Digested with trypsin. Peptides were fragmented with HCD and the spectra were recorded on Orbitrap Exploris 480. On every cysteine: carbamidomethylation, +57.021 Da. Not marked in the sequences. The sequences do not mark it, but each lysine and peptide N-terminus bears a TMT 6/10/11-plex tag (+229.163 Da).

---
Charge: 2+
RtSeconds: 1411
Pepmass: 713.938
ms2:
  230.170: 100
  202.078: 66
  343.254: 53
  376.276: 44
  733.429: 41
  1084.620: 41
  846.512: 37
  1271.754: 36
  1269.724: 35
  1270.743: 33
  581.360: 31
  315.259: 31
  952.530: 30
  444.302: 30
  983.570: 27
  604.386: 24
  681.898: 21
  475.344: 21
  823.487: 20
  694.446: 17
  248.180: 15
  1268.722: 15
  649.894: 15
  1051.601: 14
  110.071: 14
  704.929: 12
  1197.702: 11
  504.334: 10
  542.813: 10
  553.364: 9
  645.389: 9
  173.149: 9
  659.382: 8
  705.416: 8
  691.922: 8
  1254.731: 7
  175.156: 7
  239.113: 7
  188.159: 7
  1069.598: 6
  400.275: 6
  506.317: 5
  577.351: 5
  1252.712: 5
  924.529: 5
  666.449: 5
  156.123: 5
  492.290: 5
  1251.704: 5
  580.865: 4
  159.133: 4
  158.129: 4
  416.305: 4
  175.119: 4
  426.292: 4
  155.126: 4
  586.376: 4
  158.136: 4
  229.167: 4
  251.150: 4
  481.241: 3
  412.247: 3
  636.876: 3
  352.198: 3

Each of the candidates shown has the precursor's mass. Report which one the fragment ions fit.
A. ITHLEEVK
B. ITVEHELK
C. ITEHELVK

A
Totals of matched b and y ions: 17 for A, 8 for B and 10 for C.

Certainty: firm
Interpreted peaks: 110.071: H immonium | 230.170: intact tag | 239.113: internal-TH | 251.150: internal-HL | 315.259: a(1) | 343.254: b(1) | 352.198: internal-THL | 376.276: y(1) | 412.247: b(5) 2+ | 416.305: a(2) | 426.292: b(2)-H2O | 444.302: b(2) | 475.344: y(2) | 481.241: internal-THLE | 492.290: y(6) 2+ | 542.813: y(7) 2+ | 553.364: a(3) | 581.360: b(3) | 586.376: y(3)-H2O | 604.386: y(3) | 666.449: a(4) | 694.446: b(4) | 704.929: precursor-H2O 2+ | 733.429: y(4) | 823.487: b(5) | 846.512: y(5) | 924.529: a(6) | 952.530: b(6) | 983.570: y(6) | 1051.601: b(7) | 1084.620: y(7)